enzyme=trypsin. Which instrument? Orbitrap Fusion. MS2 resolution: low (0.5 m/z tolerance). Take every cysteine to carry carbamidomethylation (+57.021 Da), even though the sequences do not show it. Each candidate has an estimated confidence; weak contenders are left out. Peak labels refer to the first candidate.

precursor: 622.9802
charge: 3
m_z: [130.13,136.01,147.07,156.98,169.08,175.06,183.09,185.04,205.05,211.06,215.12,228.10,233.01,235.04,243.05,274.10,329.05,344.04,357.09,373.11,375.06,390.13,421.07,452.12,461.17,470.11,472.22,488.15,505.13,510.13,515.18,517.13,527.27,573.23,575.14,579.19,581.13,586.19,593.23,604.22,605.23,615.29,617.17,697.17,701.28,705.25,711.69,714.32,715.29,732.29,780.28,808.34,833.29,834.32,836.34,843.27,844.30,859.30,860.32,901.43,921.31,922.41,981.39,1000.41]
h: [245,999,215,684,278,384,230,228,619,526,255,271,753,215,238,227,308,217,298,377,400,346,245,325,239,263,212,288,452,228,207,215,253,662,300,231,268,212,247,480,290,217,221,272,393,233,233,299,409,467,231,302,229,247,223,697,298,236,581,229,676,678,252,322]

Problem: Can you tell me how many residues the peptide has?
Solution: The peptide is 17 residues long.

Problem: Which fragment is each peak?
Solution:
136.01	imm. Y
147.07	y1
205.05	a2
228.10	y2-H2O
233.01	b2
357.09	b4-H2O
375.06	b4
390.13	y4
470.11	b5-H2O
488.15	b5
505.13	y5
586.19	y6-H2O
604.22	y6
617.17	p-H2O(3+)
714.32	y7-H2O
732.29	y7
860.32	y8

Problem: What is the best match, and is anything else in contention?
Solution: TMAAILENYQQVDGSVK (confidence 99%)

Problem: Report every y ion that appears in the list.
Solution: y1, y4, y5, y6, y7 and y8.

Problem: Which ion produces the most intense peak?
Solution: The m/z 136.01 peak is imm. Y, meaning the immonium ion of tyrosine.

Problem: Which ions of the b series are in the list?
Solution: b2, b4 and b5.

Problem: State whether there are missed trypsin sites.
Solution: Missed sites: 0.